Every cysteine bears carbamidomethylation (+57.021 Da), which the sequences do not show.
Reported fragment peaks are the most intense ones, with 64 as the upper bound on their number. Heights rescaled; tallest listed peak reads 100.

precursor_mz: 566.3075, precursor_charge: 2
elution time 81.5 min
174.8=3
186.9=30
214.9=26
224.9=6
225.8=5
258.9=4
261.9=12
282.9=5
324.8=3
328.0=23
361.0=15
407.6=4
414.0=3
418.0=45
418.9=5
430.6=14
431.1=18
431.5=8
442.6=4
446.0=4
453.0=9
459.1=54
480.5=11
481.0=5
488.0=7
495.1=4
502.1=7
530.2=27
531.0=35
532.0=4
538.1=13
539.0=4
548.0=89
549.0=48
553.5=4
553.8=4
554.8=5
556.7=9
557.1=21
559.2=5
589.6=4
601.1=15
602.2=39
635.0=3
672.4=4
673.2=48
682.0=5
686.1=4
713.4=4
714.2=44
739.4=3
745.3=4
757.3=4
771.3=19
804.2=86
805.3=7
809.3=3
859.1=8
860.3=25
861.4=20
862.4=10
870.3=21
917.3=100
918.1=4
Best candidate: DVIMAALGVDK (confident)
PTMs: none | Error: -0.1 ppm | Cleavages seen: 8 of 10
Fragment matches: a2 at 186.9, b2 at 214.9, y2 at 261.9, b3 at 328.0, y3 at 361.0, y4 at 418.0, y4 isotope at 418.9, a4 at 431.1, b4 or y9²⁺ at 459.1, a5 at 502.1, b5 at 530.2, y5 at 531.0, y5 isotope at 532.0, parent-H2O²⁺ at 557.1, b6 at 601.1, y6 at 602.2, y7 at 673.2, b7 at 714.2, b8 at 771.3, y8 at 804.2, y8 isotope at 805.3, b9 at 870.3, y9 at 917.3

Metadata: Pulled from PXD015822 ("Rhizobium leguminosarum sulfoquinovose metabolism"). The sample analysed here came from Rhizobium cf. leguminosarum. Experimental condition: material: whole cell lysate; treatment: sulfoquinovose. The digestion used trypsin. Acquisition: CID on LTQ Orbitrap Elite. Expect fragment mass errors of up to 0.5 m/z.